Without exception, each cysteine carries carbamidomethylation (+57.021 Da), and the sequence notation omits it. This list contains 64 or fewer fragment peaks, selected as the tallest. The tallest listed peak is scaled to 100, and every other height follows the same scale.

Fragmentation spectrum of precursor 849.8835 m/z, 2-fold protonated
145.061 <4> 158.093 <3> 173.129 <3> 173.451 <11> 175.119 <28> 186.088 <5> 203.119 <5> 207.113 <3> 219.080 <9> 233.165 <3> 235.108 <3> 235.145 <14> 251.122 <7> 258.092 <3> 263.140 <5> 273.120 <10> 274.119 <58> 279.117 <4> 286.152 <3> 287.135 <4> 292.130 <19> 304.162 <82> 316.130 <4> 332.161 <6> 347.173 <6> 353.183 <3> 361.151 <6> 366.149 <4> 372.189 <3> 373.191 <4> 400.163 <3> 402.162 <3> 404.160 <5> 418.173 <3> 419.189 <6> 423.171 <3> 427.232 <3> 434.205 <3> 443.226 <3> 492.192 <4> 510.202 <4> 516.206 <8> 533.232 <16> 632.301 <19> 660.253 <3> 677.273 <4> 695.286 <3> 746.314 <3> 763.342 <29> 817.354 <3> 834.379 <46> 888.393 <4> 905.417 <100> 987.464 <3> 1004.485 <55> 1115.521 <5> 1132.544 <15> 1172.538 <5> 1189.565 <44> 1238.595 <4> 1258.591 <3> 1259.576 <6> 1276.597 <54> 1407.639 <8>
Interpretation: GSFMSGQVAAMVNDER
Confidence in the match: confident, 99%
Bonds covered: 14 of 15; Precursor neutral mass: 1697.752 Da
Annotation: 905.417 [y8+], 304.162 [y2+], 274.119 [b3-H2O+], 1004.485 [y9+], 1276.597 [y12+], 834.379 [y7+], 1189.565 [y11+], 763.342 [y6+], 175.119 [y1+], 292.130 [b3+], 632.301 [y5+], 533.232 [y4+], 1132.544 [y10+], 273.120 [internal-SGQ], 219.080 [internal-MS], 516.206 [y4-NH3+], 1407.639 [y13+], 251.122 [internal-FM-CO], 419.189 [y3+], 1259.576 [y12-NH3+], 404.160 [internal-MSGQ], 186.088 [internal-GQ], 1115.521 [y10-NH3+], 1172.538 [y11-NH3+], 888.393 [y8-NH3+], 145.061 [b2+], 492.192 [b5-H2O+], 373.191 [internal-VAAM], 510.202 [b5+], 287.135 [y2-NH3+], 279.117 [internal-FM], 677.273 [b7-H2O+], 366.149 [internal-SFM], 372.189 [internal-SGQV], 402.162 [y3-NH3+], 423.171 [b4+], 207.113 [internal-SF-CO], 1258.591 [y12-H2O+], 235.108 [internal-SF], 286.152 [y2-H2O+], 817.354 [y7-NH3+], 987.464 [y9-NH3+], 158.093 [y1-NH3+], 746.314 [y6-NH3+], 695.286 [b7+]

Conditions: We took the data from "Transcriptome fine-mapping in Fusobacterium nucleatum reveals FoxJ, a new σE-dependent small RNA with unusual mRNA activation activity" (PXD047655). The sample originates from Fusobacterium nucleatum subsp. nucleatum ATCC 23726. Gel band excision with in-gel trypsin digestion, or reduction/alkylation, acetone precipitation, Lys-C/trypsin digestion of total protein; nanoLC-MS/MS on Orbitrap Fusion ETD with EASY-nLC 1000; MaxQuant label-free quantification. Conditions of this sample: strain: ATCC 23726; material: cells; genome: NZ_CP028109.1. The proteins underwent trypsin digestion. These are HCD spectra acquired on Orbitrap Fusion.